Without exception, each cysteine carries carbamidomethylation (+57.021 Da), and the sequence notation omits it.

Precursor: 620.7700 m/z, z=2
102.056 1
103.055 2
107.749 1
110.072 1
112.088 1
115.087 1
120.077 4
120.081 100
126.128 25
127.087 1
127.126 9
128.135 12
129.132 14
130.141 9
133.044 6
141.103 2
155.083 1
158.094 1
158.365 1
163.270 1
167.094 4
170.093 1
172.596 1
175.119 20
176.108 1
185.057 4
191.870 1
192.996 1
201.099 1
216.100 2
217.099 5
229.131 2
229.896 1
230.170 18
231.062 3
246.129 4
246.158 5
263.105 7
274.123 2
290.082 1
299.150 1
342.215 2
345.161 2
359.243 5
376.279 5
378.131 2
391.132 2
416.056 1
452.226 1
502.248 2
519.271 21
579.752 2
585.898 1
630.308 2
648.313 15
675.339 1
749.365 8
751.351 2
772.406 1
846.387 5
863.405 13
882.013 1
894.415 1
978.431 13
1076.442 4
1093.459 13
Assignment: FN[Deamidated]DNTECLAR - secure, 99%
Formula: C50H77N15O20S
Calculated mass: 1239.5190 Da
Mass error: +5.2 ppm
Cleavages seen: 9 of 9
Protein: Lactotransferrin (LTF, P02788)
Protein positions: 662-671
Neutral mass: 1239.525 Da
Order not shown by the fragments: none
Annotation: immonium F (120.08) | y4 (519.27) | y1 (175.12) | y5 (648.31) | y7 (863.41) | y9 (1093.46) | y8 (978.43) | y6 (749.37) | b2 (263.11) | immonium C(cam) (133.04) | y7-NH3 (846.39) | y2 (246.16) | y3 (359.24) | int CL-CO (246.13) | y9-NH3 (1076.44) | int N[Deamidated]D (231.06) | y5-H2O (630.31) | int NT (216.10) | y4-NH3 (502.25) | y2-NH3 (229.13) | int CLA (345.16) | int CL (274.12) | y3-NH3 (342.22) | int TEC (391.13) | b3 (378.13) | immonium E (102.06) | y1-NH3 (158.09) | immonium R-NH3 (112.09) | int EC (290.08)

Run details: Organism: Homo sapiens. Conditions of this sample: material: induced sputum supernatant. Tandem mass spectra were obtained by HCD.